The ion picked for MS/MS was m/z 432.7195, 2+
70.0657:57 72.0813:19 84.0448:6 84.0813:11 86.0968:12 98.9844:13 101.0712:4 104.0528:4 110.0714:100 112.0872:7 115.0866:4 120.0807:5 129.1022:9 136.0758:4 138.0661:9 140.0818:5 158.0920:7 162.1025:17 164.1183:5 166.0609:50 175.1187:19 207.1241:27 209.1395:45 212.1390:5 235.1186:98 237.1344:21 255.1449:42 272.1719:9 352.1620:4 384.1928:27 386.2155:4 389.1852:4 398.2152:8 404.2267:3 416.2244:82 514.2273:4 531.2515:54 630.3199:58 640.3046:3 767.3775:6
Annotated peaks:
- y1, 175.1187
- y2, 272.1719
- y4, 416.2244
- y5, 531.2515
- y6, 630.3199
- y7, 767.3775
- y7^2, 384.1928
- b2, 235.1186
- y1-NH3, 158.0920
- y2-NH3, 255.1449
- y4-H2O, 398.2152
- y5-NH3, 514.2273
- a2, 207.1241
- int. HV-CO, 209.1395
- int. HV, 237.1344
- int. HVD, 352.1620
- imm. P, 70.0657
- imm. V, 72.0813
- imm. H, 110.0714
- imm. R-NH3, 112.0872
Call: PHVDGSPR (prob. 99%)
Mods: none
Theoretical neutral mass: 863.4250 Da
Intensity explained: 80%
Protein: Acetoacetate decarboxylase (adc, N0B5W6)
Termini: one end was not made by the enzyme
Residues whose order the peaks leave open: G5-S6

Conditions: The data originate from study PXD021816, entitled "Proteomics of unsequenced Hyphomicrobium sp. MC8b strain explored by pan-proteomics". Sampled organism(s): Hyphomicrobium sp. MC8b. Conditions of this sample: strain: MC8b; material: cells; medium: mineral minimal medium; time: exponential phase; genome: PRJEB40967. The peptides come from proteins digested with trypsin. Data were collected on Q Exactive HF.